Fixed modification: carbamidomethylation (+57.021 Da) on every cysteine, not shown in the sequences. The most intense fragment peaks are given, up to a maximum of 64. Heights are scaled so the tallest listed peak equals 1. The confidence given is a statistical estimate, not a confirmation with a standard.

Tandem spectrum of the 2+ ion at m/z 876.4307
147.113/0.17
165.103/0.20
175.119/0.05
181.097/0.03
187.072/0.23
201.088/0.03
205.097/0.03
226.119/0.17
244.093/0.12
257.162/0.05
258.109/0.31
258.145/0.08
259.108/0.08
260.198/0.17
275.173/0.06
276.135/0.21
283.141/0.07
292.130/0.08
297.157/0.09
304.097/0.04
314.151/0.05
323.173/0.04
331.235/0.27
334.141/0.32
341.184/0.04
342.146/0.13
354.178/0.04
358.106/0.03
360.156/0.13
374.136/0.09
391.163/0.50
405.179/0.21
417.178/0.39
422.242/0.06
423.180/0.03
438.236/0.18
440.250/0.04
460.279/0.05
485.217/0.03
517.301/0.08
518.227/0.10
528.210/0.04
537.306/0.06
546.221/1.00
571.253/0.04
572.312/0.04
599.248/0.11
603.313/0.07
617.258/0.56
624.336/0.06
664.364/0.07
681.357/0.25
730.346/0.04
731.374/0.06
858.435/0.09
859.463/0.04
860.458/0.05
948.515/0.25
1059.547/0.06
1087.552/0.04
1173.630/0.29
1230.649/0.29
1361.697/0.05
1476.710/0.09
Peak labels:
147.113: y1 +K
275.173: y2 +Q
438.236: y3 +Y
537.306: y4 +V
624.336: y5 +S
681.357: y6 +G
948.515: y9 +APV
1173.630: y11 +PQ
1230.649: y12 +G
1361.697: y13 +M
1476.710: y14 +D
276.135: b2 +FQ
391.163: b3 +D
257.162: y2-H2O
258.145: y2-NH3
859.463: y8-H2O
860.458: y8-NH3
1059.547: y10-NH3
730.346: y14-NH3++
259.108: b2-NH3
374.136: b3-NH3
283.141: int GPQ
297.157: int PQA
304.097: int DMG
341.184: int PVGS
354.178: int GPQA
440.250: int PVGSV
603.313: int PVGSVY
Suggested sequence: FQDMGPQAPVGSVYQK - almost certain, 99%
Calculated monoisotopic mass: 1750.8349 Da
Precursor error: +6.8 ppm
Share of listed intensity explained: 38%
Bonds covered: 11 of 15
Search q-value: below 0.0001
Protein's organism: Zalophus californianus
Precursor neutral mass: 1750.847 Da

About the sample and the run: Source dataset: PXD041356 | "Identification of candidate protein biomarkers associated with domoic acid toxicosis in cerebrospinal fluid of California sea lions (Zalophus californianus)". The sample derives from Zalophus californianus. Sample details: material: cerebrospinal fluid; setting: stranded animals in rehabilitation, collected post-mortem. For digestion, trypsin was used. Spectra were acquired on Orbitrap Fusion Lumos.